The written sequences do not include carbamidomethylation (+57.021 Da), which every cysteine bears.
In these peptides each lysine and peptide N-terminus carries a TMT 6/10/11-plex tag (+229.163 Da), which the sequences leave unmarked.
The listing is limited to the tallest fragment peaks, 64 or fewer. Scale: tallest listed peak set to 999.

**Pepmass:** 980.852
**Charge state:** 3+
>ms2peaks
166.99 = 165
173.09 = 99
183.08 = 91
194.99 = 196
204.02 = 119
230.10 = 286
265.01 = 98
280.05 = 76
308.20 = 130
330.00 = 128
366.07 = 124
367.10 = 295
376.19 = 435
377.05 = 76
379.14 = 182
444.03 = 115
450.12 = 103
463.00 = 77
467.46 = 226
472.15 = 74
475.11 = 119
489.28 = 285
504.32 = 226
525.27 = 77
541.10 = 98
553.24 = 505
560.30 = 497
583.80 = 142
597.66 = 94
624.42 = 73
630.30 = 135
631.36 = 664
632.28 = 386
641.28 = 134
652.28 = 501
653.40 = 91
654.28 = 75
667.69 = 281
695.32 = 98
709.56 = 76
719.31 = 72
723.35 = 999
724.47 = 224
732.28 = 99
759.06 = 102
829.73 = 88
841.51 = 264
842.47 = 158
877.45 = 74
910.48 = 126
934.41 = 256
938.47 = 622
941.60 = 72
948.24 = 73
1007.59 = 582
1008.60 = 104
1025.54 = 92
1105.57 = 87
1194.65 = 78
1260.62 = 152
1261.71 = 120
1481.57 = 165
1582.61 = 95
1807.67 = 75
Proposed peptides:
* HWVAPGGPYSAETPGVPS[Phospho]PIAALK - 0.98
PTMs: phosphorylation on S18
Chemical formula: C128[13C]8H209N30[15N]2O38P
Monoisotopic mass: 2939.5352 Da
Cleavages seen: 16 of 23
Measured neutral mass: 2939.534 Da
Order taken from the database: P5-G6, P8-Y9, A11-E12, P14-V16, P17-S18, P19-I20
Fragment ions: 367.10 b1; 376.19 y1; 377.05 y1+i; 472.15 y2-NH3; 489.28 y2; 504.32 y8-H3PO4^2; 525.27 a2; 553.24 b2; 560.30 y3; 597.66 b9^2; 624.42 a3; 631.36 y4; 641.28 b10^2; 652.28 b3; 653.40 b3+i; 695.32 a4; 723.35 b4; 724.47 b4+i; 732.28 b12-H2O^2; 841.51 y6; 842.47 y6+i; 877.45 b6; 910.48 y7-H3PO4; 934.41 b7; 948.24 precursor-H3PO4^3; 1007.59 y8-H3PO4; 1105.57 y8; 1260.62 y11-H3PO4; 1481.57 b12; 1582.61 b13

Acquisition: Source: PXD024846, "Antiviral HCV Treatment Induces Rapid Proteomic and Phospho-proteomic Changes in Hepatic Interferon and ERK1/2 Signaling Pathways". Organism of origin: Homo sapiens. Recorded for this sample: material: liver biopsy; clinical group: chronic hepatitis C virus infection; treatment: before and after direct-acting antiviral therapy mixed in TMT plex. Acquisition instrument: Orbitrap Fusion. Fragment m/z values are accurate only to about 0.5.